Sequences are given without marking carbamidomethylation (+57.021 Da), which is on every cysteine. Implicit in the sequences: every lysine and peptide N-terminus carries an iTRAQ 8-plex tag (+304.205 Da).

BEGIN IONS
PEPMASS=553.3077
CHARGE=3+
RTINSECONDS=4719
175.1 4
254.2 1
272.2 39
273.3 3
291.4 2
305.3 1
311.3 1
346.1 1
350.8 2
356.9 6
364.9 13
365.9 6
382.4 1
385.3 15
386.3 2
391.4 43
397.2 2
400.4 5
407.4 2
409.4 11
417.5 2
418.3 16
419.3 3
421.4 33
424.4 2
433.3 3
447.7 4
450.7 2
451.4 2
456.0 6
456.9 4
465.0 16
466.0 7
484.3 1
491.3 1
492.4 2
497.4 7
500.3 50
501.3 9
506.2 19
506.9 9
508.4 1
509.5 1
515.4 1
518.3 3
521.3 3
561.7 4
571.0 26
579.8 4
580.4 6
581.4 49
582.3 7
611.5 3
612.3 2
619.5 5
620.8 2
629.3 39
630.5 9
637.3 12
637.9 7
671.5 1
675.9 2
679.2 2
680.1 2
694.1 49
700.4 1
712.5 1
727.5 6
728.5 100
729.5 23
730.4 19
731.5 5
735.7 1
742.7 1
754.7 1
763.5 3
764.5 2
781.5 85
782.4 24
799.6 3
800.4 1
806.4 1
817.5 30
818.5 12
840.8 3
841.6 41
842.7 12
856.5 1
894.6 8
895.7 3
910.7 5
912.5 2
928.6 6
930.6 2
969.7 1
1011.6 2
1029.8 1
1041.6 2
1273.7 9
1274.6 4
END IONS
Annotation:
  175.1 y1
  272.2 y2
  385.3 y3
  500.3 y4
  629.3 y5
  817.5 y7
  409.4 y7 2+
  930.6 y8
  418.3 b1
  581.4 b2
  728.5 b3
  364.9 b3 2+
  841.6 b4
  421.4 b4 2+
  928.6 b5
  465.0 b5 2+
  1273.7 b8
  637.3 b8 2+
  694.1 b9 2+
  400.4 y7-H2O 2+
  456.0 b5-H2O 2+
  506.2 b6-H2O 2+
  571.0 b7-H2O 2+
  386.3 y3 isotope
  419.3 b1 isotope
  501.3 y4 isotope
  582.3 b2 isotope
  630.5 y5 isotope
  729.5 b3 isotope
  818.5 y7 isotope
  842.7 b4 isotope
  1274.6 b8 isotope
Peptide call: LYFLSTEDLPR (99%)
Modified residues: only the fixed ones | Molecular formula: C70[13C]7H120N17[15N]O22 | Monoisotopic mass: 1656.9030 Da | Mass error: -1.0 ppm | Explained intensity: 66% | Bond coverage: 10 of 10 | Observed mass: 1656.901 Da | Order taken from the database: none

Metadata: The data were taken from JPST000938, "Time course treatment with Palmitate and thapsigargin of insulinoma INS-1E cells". The sample originates from Rattus rattus. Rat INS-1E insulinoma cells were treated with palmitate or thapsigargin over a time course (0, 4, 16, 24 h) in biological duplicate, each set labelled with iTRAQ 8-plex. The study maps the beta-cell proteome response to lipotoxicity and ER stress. The sample: material: INS-1E insulinoma cells; strain: INS-1E. The protease used was trypsin. Mass spectrometer: LTQ Orbitrap Velos. Fragmentation method: CID. Fragments were measured at unit resolution, so match them within 0.5 m/z.